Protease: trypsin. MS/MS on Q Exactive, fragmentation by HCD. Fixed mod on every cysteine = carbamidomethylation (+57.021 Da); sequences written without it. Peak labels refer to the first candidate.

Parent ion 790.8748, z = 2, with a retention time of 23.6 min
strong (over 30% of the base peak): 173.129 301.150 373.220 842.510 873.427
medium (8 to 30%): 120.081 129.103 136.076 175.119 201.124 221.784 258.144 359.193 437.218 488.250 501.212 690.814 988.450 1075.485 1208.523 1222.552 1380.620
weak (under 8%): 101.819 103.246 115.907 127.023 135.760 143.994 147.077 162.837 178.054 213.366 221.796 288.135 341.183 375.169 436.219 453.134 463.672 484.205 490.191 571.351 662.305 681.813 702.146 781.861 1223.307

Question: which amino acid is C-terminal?
It is arginine (R).

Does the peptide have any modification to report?
No reportable modification.

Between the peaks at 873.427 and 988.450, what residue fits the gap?
Between the peaks lies a gap of 115.023, matching aspartate (D), for which the residue mass is 115.027.

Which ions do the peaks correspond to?
- 175.119: y1
- 373.220: y3
- 488.250: y4
- 873.427: y7
- 437.218: y7^2
- 988.450: y8
- 1075.485: y9
- 1222.552: y10
- 662.305: y11^2
- 1380.620: y12
- 690.814: y12^2
- 201.124: b2
- 258.144: b3
- 359.193: b4
- 1208.523: b11
- 681.813: y12-18^2
- 341.183: b4-18
- 173.129: a2
- 781.861: prec-18^2
- 501.212: int. DPCK
- 120.081: imm(F)

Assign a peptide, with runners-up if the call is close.
SIGTFSDPCKDPTR
Estimated confidence: very strong
Could also be: none found